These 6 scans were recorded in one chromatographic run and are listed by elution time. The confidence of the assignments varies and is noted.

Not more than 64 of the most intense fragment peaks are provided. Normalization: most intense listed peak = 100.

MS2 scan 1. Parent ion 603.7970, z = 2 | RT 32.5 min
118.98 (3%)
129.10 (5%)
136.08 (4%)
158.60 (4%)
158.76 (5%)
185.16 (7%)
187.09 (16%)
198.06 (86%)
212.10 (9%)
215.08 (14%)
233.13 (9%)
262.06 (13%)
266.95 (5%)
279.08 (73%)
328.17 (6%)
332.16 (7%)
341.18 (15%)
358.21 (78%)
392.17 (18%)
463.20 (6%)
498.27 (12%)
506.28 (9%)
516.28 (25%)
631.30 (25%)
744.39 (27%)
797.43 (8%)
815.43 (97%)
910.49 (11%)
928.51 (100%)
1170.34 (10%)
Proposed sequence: MM(ox)IALDGTPNK
Estimated probability: 80%
Competing matches: M(ox)MIALDGTPNK, 15%
These differ only in where the modification sits.
Marked peaks, taking the likeliest candidate:
- 358.21: y(3)
- 516.28: y(5)
- 631.30: y(6)
- 744.39: y(7)
- 815.43: y(8)
- 928.51: y(9)
- 279.08: b(2)
- 392.17: b(3)
- 463.20: b(4)
- 129.10: y(1)-H2O
- 341.18: y(3)-NH3
- 498.27: y(5)-H2O
- 215.08: b(2)-CH4SO
- 212.10: PN internal
- 332.16: M(ox)IA internal

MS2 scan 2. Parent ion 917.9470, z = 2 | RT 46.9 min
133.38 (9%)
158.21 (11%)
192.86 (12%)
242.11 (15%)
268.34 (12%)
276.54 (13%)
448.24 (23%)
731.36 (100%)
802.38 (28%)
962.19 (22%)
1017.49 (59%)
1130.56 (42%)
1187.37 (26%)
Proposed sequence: TASATC(cam)LLTNAPGEVSDK
Estimated probability: 90%
Intensity explained: 72% | Source protein: Aspartate--tRNA ligase (aspS, P67014)
Marked peaks:
- 448.24: y(4)
- 731.36: y(7)
- 802.38: y(8)
- 1017.49: y(10)
- 1130.56: y(11)
- 242.11: b(3)-H2O

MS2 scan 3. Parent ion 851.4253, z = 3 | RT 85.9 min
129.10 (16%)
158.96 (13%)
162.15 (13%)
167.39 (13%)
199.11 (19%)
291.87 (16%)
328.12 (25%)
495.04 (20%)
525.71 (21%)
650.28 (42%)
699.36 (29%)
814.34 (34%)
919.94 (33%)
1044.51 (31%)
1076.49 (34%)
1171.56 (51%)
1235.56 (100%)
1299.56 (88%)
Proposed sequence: VSNGDLIIITAGVPTGETGTTNM(ox)M(ox)K
Estimated probability: 60%
Marked peaks:
- 814.34: y(7)
- 1299.56: y(12)
- 650.28: y(12)++
- 699.36: b(7)
- 129.10: y(1)-H2O
- 1235.56: y(12)-CH4SO

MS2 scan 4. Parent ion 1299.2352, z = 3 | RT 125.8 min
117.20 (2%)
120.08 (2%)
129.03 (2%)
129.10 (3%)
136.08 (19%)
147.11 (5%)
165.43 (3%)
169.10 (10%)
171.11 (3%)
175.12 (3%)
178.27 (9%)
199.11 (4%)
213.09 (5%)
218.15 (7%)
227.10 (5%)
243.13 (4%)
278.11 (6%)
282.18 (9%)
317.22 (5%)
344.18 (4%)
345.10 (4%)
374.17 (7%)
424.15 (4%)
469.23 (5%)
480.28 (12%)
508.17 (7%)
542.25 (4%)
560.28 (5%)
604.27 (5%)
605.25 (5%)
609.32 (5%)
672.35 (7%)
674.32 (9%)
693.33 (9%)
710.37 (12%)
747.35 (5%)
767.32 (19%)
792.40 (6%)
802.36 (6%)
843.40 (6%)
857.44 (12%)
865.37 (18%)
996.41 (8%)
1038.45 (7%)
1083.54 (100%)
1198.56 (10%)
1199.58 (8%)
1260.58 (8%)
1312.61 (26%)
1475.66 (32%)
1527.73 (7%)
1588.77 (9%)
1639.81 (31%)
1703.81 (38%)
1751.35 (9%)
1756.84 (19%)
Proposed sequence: GLEDMYGVTC(cam)TLEYNDDYPALYNDPEFTEYVAK
Estimated probability: 90%
Intensity explained: 66%
Marked peaks:
- 147.11: y(1)
- 218.15: y(2)
- 317.22: y(3)
- 480.28: y(4)
- 609.32: y(5)
- 710.37: y(6)
- 857.44: y(7)
- 1083.54: y(9)
- 1198.56: y(10)
- 1312.61: y(11)
- 1475.66: y(12)
- 1588.77: y(13)
- 1756.84: y(15)
- 171.11: b(2)
- 865.37: b(8)
- 129.10: y(1)-H2O
- 169.10: PA internal
- 199.11: PE-CO internal
- 213.09: DP internal
- 227.10: PE internal
- 243.13: LE internal
- 278.11: YN internal
- 282.18: PAL internal
- 344.18: TLE internal
- 345.10: NDD internal
- 374.17: PEF internal
- 508.17: YNDD internal
- 674.32: PALYND internal
- 767.32: PEFTEY internal
- 120.08: Imm-F
- 136.08: Imm-Y

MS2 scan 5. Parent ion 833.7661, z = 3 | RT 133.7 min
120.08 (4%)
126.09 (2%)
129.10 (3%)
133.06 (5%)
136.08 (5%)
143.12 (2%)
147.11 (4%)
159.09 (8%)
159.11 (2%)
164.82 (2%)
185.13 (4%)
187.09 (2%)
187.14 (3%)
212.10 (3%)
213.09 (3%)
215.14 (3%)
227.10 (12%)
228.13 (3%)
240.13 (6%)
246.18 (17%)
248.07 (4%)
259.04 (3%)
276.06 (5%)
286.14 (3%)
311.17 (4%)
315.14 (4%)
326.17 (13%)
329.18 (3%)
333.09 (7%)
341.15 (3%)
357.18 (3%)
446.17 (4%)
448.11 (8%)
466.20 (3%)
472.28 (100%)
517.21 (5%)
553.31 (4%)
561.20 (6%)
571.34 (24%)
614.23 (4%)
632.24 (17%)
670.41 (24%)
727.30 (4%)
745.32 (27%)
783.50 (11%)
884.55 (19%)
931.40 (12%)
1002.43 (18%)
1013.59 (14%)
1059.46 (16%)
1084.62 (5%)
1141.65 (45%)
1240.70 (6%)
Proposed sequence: DC(cam)GDLALWAGLSVGAETIVVPEVK
Estimated probability: 99%
Intensity explained: 88% | Source protein: ATP-dependent 6-phosphofructokinase (pfkA, P65694)
Marked peaks:
- 147.11: y(1)
- 246.18: y(2)
- 472.28: y(4)
- 571.34: y(5)
- 670.41: y(6)
- 783.50: y(7)
- 884.55: y(8)
- 1013.59: y(9)
- 1084.62: y(10)
- 1141.65: y(11)
- 1240.70: y(12)
- 276.06: b(2)
- 333.09: b(3)
- 448.11: b(4)
- 561.20: b(5)
- 632.24: b(6)
- 745.32: b(7)
- 931.40: b(8)
- 1002.43: b(9)
- 1059.46: b(10)
- 129.10: y(1)-H2O
- 228.13: y(4)-NH3++
- 614.23: b(6)-H2O
- 727.30: b(7)-H2O
- 248.07: a(2)
- 185.13: LA internal
- 187.14: TI-CO internal
- 215.14: TI internal
- 227.10: PE internal
- 286.14: GDL internal
- 315.14: WAG internal
- 326.17: VPE internal
- 357.18: GDLA internal
- 159.09: Imm-W

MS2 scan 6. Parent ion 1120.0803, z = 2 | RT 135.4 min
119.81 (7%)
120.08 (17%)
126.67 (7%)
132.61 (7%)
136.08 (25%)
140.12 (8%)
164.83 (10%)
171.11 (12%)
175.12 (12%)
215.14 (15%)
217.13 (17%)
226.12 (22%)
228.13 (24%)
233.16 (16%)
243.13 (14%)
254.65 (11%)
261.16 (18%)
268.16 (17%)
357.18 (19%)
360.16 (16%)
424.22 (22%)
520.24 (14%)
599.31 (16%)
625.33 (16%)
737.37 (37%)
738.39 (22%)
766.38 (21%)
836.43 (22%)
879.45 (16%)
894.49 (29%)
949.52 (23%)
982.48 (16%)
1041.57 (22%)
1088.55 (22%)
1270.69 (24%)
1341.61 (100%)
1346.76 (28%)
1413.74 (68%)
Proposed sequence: LFYLAM(ox)APQFFGVISDYLK
Estimated probability: 90%
Intensity explained: 36%
Marked peaks:
- 625.33: y(5)
- 738.39: y(6)
- 894.49: y(8)
- 1041.57: y(9)
- 1413.74: y(12)
- 261.16: b(2)
- 424.22: b(3)
- 737.37: b(6)-H2O
- 233.16: a(2)
- 120.08: Imm-F
- 136.08: Imm-Y

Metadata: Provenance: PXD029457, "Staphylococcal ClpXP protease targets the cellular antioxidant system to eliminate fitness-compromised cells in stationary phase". Organism(s): Staphylococcus aureus. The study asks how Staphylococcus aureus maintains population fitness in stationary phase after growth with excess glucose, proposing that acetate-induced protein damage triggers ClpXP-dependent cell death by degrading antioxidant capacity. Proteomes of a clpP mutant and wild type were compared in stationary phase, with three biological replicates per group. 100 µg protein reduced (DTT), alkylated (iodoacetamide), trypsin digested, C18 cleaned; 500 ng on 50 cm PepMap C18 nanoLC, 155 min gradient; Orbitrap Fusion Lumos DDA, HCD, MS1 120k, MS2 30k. The proteins underwent trypsin digestion. What were the spectra measured on? Orbitrap Fusion Lumos.